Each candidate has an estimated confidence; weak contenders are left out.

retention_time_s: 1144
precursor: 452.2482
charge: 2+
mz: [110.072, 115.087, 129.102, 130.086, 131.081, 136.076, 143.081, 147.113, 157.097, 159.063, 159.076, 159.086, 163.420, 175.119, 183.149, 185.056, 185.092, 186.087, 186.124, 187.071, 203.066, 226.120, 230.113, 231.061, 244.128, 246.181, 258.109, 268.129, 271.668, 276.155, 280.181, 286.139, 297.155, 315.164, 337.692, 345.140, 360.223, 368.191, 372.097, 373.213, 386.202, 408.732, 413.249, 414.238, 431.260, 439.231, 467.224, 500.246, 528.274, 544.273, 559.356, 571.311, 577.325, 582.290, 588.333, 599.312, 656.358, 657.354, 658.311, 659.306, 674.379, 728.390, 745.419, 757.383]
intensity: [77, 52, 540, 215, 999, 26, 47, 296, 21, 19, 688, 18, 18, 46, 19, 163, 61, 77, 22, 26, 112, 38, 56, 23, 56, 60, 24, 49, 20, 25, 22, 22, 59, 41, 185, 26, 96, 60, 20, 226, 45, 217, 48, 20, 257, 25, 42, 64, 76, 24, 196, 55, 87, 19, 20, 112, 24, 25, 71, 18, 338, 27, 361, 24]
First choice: SAADKANVK
Estimated probability: 99%
Formula: C37H66N12O14
Calculated monoisotopic mass: 902.4821 Da
Precursor mass error: -0.3 ppm
Cleavages seen: 8 of 8
Order not fixed by the main ion series: none
What each peak is: {"131.081": "a2", "159.076": "b2", "129.102": "y1-H2O", "745.419": "y7", "674.379": "y6", "147.113": "y1", "431.260": "y4", "373.213": "y7^2", "408.732": "y8^2", "130.086": "y1-NH3", "559.356": "y5", "337.692": "y6^2", "360.223": "y3", "186.087": "int(AN)", "658.311": "b7", "246.181": "y2", "230.113": "b3", "244.128": "int(DK)", "115.087": "int(AA-CO)", "413.249": "y4-H2O", "143.081": "int(AA)", "386.202": "int(AADK)", "315.164": "int(ADK)", "728.390": "y7-NH3", "345.140": "b4", "187.071": "int(AD)", "657.354": "y6-NH3", "258.109": "int(AAD)", "757.383": "b8", "544.273": "b6", "280.181": "y5^2", "414.238": "y4-NH3", "271.668": "y5-NH3^2"}

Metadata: The analysed material came from Sus scrofa domesticus. Experimental condition: strain: primary endometrial cells; material: extracellular vesicles from cell culture medium; medium: DMEM without fetal bovine serum. Cleaved with trypsin. Instrument | Q Exactive.